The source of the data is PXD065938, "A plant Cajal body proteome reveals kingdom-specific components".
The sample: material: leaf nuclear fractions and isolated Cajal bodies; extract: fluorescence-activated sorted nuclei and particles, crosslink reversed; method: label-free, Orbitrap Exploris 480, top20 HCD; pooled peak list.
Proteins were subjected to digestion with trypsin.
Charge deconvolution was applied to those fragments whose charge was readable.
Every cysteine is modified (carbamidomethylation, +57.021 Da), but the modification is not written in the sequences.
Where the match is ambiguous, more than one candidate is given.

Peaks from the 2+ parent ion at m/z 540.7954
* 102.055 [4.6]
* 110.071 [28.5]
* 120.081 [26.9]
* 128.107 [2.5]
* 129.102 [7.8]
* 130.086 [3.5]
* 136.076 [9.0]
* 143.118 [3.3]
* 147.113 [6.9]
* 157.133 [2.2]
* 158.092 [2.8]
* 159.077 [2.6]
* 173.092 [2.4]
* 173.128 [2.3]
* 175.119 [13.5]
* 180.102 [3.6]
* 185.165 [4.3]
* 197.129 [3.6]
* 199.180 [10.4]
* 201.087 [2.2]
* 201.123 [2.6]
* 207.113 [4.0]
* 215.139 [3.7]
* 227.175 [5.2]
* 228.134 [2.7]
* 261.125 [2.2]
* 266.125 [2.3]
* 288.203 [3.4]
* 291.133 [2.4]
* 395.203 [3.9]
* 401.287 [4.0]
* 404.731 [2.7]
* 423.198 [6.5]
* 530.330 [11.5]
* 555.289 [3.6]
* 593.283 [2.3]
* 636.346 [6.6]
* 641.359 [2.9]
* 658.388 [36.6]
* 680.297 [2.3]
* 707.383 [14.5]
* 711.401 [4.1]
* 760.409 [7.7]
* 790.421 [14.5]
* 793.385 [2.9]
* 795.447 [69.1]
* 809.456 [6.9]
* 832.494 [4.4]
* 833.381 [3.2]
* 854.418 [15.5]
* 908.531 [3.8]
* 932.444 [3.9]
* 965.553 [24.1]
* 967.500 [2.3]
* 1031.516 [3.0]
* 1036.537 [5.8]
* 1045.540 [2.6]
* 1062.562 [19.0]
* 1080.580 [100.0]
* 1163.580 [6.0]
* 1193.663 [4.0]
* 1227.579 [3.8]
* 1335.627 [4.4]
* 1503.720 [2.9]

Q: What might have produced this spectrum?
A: DGLHQELLR [almost certain, 99%]

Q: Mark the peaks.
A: y1 at 175.12; y2 at 288.20; y3 at 401.29; y4 at 530.33; y5 at 658.39; y6 at 795.45; y7 at 908.53; y8 at 965.55; b4 at 423.20; b6 at 680.30; b7 at 793.39; y1-NH3 at 158.09; y5-NH3 at 641.36; a4 at 395.20; parent at 1080.58; immonium E at 102.06; immonium H at 110.07

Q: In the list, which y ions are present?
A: y1, y2, y3, y4, y5, y6, y7 and y8.

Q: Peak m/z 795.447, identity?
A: m/z 795.447 is y6: the last 6 residues (HQELLR), charge 1+.

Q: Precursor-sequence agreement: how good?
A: Using the theoretical m/z of 540.7935, one obtains an error of +3.6 ppm.

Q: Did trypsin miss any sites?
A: There are none.